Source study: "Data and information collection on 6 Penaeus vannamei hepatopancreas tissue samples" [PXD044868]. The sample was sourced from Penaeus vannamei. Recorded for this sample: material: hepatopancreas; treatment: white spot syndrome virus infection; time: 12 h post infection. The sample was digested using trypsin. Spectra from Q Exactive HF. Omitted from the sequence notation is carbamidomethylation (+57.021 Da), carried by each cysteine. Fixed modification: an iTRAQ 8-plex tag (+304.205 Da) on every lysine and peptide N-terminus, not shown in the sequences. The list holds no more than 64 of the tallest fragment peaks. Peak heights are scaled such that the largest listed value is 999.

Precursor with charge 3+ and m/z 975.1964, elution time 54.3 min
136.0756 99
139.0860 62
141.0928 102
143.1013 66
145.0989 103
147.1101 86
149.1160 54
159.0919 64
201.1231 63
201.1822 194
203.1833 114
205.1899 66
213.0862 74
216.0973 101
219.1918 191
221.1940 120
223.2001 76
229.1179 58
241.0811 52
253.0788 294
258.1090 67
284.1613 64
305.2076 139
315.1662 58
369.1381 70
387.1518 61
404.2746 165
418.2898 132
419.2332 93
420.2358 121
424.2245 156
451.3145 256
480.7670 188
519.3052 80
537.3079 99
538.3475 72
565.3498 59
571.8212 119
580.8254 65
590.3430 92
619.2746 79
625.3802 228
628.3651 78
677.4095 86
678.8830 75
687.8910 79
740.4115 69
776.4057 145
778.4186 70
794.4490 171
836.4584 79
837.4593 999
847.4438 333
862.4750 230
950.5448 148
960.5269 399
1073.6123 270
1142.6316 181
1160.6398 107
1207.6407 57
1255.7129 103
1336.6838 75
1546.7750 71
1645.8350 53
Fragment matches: 451.3145 y1+; 538.3475 y2+; 625.3802 y3+; 740.4115 y4+; 837.4593 y5+; 419.2332 y5++; 950.5448 y6+; 1207.6407 y8+; 1336.6838 y9+; 420.2358 b1+; 519.3052 b2+; 590.3430 b3+; 776.4057 b5+; 847.4438 b6+; 960.5269 b7+; 1073.6123 b8+; 1160.6398 b9+; 1142.6316 b9-H2O+; 1255.7129 b10-H2O+; 201.1231 internal LS; 213.0862 internal PD; 216.0973 internal TN; 229.1179 internal VE; 258.1090 internal EQ; 315.1662 internal TNV; 369.1381 internal EEQ-H2O; 387.1518 internal EEQ
Likeliest peptide: DVAGEAILSITNVEEQLPDSSK (high, 99%)
Mods: only the fixed ones | Molecular formula: C112[13C]14H211N31[15N]2O45 | Calculated mass: 2922.5647 Da | Precursor mass error: +0.9 ppm | Species: Penaeus vannamei | Residues whose order the peaks leave open: G4-E5, I10-V13, E15-Q16